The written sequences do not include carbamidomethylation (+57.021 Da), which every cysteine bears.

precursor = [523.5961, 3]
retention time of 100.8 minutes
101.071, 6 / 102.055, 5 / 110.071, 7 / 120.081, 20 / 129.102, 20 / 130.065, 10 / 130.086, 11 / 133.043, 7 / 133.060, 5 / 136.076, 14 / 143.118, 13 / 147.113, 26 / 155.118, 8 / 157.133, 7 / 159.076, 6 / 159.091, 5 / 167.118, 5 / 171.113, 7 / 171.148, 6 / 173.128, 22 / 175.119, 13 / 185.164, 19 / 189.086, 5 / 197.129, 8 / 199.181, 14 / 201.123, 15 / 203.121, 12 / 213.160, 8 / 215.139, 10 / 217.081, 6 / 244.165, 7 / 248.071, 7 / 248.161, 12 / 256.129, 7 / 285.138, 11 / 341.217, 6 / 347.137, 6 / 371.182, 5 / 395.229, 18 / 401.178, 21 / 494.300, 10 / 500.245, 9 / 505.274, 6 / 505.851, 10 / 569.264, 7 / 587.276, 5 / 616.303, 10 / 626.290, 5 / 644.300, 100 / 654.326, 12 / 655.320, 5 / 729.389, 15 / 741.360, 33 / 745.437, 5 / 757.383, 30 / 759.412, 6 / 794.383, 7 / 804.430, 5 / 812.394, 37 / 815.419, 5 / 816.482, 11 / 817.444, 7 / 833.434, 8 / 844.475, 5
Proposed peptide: REDVSGIASCVFTK - 0.99
Chemical formula: C66H109N19O23S; Theoretical neutral mass: 1567.7664 Da; Error: +0.0 ppm; Share of listed intensity explained: 61%; Bonds covered: 11 of 13; Source protein: LLGL scribble cell polarity complex component 2 (LLGL2, Q6P1M3); Protein positions: 892-905; Order not fixed by the main ion series: R1-D3
Fragment annotation:
147.113 → y1 +K
248.161 → y2 +T
395.229 → y3 +F
494.300 → y4 +V
654.326 → y5 +C
741.360 → y6 +S
371.182 → y6++
812.394 → y7 +A
401.178 → b3 +RED
500.245 → b4 +V
587.276 → b5 +S
644.300 → b6 +G
757.383 → b7 +I
129.102 → y1-H2O
130.086 → y1-NH3
794.383 → y7-H2O
569.264 → b5-H2O
285.138 → b5-H2O++
626.290 → b6-H2O
616.303 → a6
729.389 → a7
143.118 → int. GI-CO
159.076 → int. AS
171.113 → int. GI
248.071 → int. SC
347.137 → int. SCV
102.055 → Imm-E
120.081 → Imm-F
133.043 → Imm-C(cam)

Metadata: The sample under study is from Homo sapiens. Sample conditions: material: colorectal tissue, microdissected cells (FFPE); clinical group: adenoma. Digest: trypsin. Fragmented by HCD.